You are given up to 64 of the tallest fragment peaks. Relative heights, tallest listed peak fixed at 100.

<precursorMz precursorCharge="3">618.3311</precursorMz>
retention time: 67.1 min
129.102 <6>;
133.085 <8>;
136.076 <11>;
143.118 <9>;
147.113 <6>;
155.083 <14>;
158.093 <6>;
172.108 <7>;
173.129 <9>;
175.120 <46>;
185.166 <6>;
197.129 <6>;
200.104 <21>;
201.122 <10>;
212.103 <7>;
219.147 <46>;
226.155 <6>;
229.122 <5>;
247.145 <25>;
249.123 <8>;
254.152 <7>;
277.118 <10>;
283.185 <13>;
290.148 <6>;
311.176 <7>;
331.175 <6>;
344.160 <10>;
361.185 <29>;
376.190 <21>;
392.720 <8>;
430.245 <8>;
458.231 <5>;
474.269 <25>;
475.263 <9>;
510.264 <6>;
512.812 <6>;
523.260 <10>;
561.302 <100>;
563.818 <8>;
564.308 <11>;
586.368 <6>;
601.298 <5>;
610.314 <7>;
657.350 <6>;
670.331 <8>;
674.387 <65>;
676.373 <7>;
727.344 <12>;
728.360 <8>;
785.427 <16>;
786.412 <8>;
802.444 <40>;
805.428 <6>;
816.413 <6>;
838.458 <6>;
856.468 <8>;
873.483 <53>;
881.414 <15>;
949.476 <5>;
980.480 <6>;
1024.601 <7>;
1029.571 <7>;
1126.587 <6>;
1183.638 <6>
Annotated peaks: y1+ +R 175.120 | y2+ +D 290.148 | y3+ +A 361.185 | y4+ +I 474.269 | y5+ +S 561.302 | y6+ +L 674.387 | y7+ +Q 802.444 | y8+ +A 873.483 | y10+ +GV 1029.571 | y11++ +P 563.818 | y12+ +G 1183.638 | b2+ +FV 247.145 | b3+ +E 376.190 | b4+ +F 523.260 | b5+ +F 670.331 | b6+ +G 727.344 | b8+ +PG 881.414 | b9+ +V 980.480 | y1-NH3+ 158.093 | y3-NH3+ 344.160 | y4-NH3++ 229.122 | y7-NH3+ 785.427 | y7-H2O++ 392.720 | y8-NH3+ 856.468 | a2+ 219.147 | internal GP 155.083 | internal AQ-CO 172.108 | internal LS-CO 173.129 | internal AQ 200.104 | internal LS 201.122 | internal GPG 212.103 | internal EF-CO 249.123 | internal PGV 254.152 | internal EF 277.118 | internal GPGV 311.176
Hits:
- FVEFFGPGVAQLSIADR, 99%
Modifications: none
Elemental formula: C87H129N21O24
Calculated mass: 1851.9519 Da
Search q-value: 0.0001
Order not fixed by the main ion series: F1-V2

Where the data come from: Taxonomy: Homo sapiens. Digested with trypsin. Spectra were acquired by HCD fragmentation; the instrument was Q Exactive HF.